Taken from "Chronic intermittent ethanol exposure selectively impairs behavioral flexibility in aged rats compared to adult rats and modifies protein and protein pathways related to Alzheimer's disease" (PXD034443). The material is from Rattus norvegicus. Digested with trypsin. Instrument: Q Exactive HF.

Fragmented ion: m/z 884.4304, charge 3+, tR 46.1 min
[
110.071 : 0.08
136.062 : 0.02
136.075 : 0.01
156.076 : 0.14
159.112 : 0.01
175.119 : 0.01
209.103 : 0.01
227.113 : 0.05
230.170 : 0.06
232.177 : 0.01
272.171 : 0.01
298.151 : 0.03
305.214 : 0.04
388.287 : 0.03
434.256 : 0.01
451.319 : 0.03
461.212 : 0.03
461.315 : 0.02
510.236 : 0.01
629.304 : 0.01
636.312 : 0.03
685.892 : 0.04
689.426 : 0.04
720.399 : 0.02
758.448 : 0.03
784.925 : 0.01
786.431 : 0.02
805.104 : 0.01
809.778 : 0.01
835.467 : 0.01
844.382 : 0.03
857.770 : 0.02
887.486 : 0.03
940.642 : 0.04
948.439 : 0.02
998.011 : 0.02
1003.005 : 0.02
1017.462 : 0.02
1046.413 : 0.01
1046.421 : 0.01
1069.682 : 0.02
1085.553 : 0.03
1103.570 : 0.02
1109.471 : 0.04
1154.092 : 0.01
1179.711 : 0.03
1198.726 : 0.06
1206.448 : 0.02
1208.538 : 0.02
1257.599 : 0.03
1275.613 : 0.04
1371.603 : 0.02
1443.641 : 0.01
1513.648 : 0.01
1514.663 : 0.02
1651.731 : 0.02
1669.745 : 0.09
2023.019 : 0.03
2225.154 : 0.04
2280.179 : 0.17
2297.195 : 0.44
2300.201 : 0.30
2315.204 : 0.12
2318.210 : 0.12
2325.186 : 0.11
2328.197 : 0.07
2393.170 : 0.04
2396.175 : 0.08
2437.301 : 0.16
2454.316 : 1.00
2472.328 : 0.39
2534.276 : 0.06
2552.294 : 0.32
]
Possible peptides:
1. [TMTpro]-RVES[Phospho]EES[Phospho]GDEEGK[TMTpro]K[TMTpro]: high
Elemental formula: C86[13C]21H180N22[15N]6O44P2
Calculated mass: 2650.2710 Da
Backbone bonds with an ion: 7 of 13
Precursor neutral mass: 2650.269 Da
Order taken from the database: V2-E3, S4-S7, G8-D9, G12-K13
Matched peaks:
| m/z | ion |
|---|---|
| 305.214 | whole tag |
| 451.319 | y1+ |
| 461.315 | b1+ |
| 685.892 | y7++ |
| 689.426 | b3+ |
| 720.399 | y8-H3PO4++ |
| 758.448 | b4-H3PO4+ |
| 784.925 | y9-H3PO4++ |
| 887.486 | b5-H3PO4+ |
| 940.642 | y3+ |
| 1069.682 | y4+ |
| 1198.726 | y5+ |